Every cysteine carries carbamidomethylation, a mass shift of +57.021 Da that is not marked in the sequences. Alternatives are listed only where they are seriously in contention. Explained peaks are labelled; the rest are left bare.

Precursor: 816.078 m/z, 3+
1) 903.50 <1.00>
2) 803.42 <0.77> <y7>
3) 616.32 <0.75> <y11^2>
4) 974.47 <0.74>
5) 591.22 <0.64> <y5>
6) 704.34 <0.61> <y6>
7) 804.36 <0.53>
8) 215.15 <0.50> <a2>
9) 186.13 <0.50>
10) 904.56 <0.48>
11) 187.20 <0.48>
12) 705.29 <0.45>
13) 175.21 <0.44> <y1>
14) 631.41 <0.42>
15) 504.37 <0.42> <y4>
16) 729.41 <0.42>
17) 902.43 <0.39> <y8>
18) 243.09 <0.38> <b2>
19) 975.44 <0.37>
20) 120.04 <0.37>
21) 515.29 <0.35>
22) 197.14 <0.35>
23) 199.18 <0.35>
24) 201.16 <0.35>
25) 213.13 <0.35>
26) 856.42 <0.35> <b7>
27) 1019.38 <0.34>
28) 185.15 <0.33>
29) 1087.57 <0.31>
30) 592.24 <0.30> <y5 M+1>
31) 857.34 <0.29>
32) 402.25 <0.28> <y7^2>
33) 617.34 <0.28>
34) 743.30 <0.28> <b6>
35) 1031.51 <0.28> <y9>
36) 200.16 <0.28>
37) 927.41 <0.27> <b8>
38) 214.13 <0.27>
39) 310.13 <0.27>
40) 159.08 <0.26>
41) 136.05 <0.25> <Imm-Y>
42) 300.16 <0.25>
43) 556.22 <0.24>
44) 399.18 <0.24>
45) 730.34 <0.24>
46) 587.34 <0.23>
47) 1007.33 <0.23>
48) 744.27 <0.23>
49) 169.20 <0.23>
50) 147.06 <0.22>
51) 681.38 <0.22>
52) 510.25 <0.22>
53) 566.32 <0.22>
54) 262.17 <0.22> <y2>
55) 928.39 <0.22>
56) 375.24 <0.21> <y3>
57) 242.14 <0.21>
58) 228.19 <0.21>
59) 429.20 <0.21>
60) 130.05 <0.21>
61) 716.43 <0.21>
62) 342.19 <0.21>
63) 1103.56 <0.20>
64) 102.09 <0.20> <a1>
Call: ELHEYAIANSSEAEVVISEISR
Chance of being right: 0.99
Alternative assignments: none in contention
Chemical formula: C105H168N28O39
Matched intensity: 34%
Protein's organism: Salmonella phage
Measured neutral mass: 2445.212 Da
Residues whose order the peaks leave open: E1-L2, H3-A6, N9-S11, E12-A13

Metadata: The sample under study is from Salmonella phage SPN3US. Sample details: material: cells; medium: M9CA medium with glucose. For digestion, trypsin was used. Analysis was carried out on Orbitrap Fusion Lumos. Low-resolution MS/MS; allow 0.5 m/z on fragment masses.